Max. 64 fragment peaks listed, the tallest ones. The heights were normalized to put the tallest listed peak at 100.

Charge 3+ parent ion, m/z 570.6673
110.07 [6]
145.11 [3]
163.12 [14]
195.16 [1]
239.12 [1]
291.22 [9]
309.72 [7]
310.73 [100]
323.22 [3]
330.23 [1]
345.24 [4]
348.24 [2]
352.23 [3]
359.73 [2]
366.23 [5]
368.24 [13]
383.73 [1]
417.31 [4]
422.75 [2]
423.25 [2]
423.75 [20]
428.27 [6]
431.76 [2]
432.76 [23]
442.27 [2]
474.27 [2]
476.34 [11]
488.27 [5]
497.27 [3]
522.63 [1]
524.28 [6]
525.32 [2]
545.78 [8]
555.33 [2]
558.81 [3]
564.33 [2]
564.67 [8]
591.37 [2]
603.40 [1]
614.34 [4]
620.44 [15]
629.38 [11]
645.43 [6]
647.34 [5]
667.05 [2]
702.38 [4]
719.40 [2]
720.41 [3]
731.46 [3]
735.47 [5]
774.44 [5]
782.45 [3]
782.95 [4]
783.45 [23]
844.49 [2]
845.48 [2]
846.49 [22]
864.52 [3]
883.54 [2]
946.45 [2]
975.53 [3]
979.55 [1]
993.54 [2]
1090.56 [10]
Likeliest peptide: [+144.1021]-DK[+144.1021]VQSEDGK[+144.1021]K[+144.1021]
Match confidence: 85%
Alternatives: none of these (15%)
PTMs: an iTRAQ 4-plex tag on the N-terminus, an iTRAQ 4-plex tag on K2, an iTRAQ 4-plex tag on K9 and an iTRAQ 4-plex tag on K10 | Chemical formula: C62[13C]12H128N18[15N]4O23 | Monoisotopic mass: 1708.9807 Da | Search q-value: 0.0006 | Species: Homo sapiens | Residues the ladder does not order: D1-S5, G8-K9
Labelled peaks: 310.73 (y3++); 432.76 (y5++); 846.49 (b5); 423.75 (b5++); 620.44 (y3); 368.24 (y4++); 1090.56 (b7); 291.22 (y1); 564.67 (precursor-H2O+++); 545.78 (b7++); 735.47 (y4); 488.27 (b6++); 864.52 (y5); 975.53 (b6); 359.73 (y4-NH3++); 603.40 (a3); 330.23 (GK[+144.1021] internal)

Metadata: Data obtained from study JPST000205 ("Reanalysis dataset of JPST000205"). Sample species: Homo sapiens. iTRAQ 4-plex labelled peptides from HCT116 clones, SCX fractionation, reversed-phase LC-MS/MS on LTQ Orbitrap Velos with HCD (and CID) fragmentation. Recorded for this sample: strain: HCT116; material: cells; health: colorectal cancer; itraq mix: metastatic clone (116, 117) vs non-metastatic parent clone (114, 115). Digested with trypsin. Data acquired on LTQ Orbitrap Velos.